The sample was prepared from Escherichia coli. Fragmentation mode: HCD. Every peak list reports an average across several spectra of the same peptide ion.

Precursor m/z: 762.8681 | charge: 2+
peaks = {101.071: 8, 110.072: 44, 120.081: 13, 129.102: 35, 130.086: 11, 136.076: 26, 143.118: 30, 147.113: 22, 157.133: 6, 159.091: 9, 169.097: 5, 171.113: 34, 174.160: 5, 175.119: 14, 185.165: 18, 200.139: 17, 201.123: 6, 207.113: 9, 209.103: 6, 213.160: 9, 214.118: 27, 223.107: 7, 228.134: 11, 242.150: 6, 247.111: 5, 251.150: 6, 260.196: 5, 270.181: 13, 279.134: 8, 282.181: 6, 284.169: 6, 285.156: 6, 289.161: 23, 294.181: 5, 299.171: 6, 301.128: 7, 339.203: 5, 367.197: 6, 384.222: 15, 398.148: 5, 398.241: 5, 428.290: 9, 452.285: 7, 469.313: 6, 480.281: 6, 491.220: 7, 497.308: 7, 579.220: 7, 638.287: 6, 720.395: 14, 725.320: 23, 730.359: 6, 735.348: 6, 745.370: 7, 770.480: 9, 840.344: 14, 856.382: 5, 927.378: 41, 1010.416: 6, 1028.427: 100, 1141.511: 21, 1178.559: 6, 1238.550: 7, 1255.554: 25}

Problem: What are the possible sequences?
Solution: GIVNITSDSFSDGGR
Estimated probability: 0.99
Next best: none in contention

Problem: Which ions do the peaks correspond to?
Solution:
| m/z | ion |
|---|---|
| 175.119 | y1 |
| 289.161 | y3 |
| 491.220 | y5 |
| 638.287 | y6 |
| 725.320 | y7 |
| 840.344 | y8 |
| 927.378 | y9 |
| 1028.427 | y10 |
| 1141.511 | y11 |
| 1255.554 | y12 |
| 171.113 | b2 |
| 270.181 | b3 |
| 384.222 | b4 |
| 497.308 | b5 |
| 1010.416 | y10-H2O |
| 367.197 | b4-NH3 |
| 480.281 | b5-NH3 |
| 143.118 | a2 |
| 469.313 | a5 |
| 185.165 | int(IV-CO) |
| 200.139 | int(NI-CO) |
| 213.160 | int(IV) |
| 214.118 | int(VN) |
| 228.134 | int(NI) |
| 120.081 | imm(F) |

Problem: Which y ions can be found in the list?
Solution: y1, y3, y5, y6, y7, y8, y9, y10, y11 and y12.

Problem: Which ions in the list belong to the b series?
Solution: b2, b3, b4 and b5.